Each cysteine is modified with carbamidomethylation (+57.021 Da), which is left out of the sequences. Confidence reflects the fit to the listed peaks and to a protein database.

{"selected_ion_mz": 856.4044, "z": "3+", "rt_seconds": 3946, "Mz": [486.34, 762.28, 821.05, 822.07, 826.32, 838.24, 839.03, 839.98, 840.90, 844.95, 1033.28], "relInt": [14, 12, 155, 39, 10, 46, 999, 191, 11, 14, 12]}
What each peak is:
m/z 486.34: y4+
Sequences that fit: {"AGDSTPEELATATQVQGDYM[Oxidation]PITR": "possible"}

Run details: The protease used was trypsin. Precursor fragmentation: CID. Low-resolution MS/MS; allow 0.5 m/z on fragment masses.